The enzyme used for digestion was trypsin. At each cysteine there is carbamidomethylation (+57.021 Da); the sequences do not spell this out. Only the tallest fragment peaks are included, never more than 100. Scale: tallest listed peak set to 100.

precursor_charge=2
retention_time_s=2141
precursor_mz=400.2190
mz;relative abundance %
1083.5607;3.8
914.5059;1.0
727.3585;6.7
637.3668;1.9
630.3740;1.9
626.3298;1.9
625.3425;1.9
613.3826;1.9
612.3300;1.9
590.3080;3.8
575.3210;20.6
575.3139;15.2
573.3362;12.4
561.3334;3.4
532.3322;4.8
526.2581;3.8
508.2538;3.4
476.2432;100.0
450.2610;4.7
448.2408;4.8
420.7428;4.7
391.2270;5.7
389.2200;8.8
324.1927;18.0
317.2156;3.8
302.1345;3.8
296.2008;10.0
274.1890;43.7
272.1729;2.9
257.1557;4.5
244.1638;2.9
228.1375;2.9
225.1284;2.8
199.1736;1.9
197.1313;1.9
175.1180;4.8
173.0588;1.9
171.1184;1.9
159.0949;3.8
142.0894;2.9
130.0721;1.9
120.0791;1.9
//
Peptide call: (-17.03)-QLVSDVR
Est. probability: 0.99
Modifications: cyclisation to pyroglutamate on the N-terminus
Chemical formula: C34H58N10O12
Explained intensity: 64%
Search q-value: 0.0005
Measured neutral mass: 798.423 Da
Order taken from the database: Q1-L2
Marked peaks:
| m/z | ion |
|---|---|
| 476.2432 | y4 |
| 274.1890 | y2 |
| 324.1927 | b3 |
| 575.3139 | y5 |
| 296.2008 | a3 |
| 389.2200 | y3 |
| 175.1180 | y1 |
| 257.1557 | y2-17 |
| 526.2581 | b5 |
| 302.1345 | internal VSD |
| 197.1313 | a2 |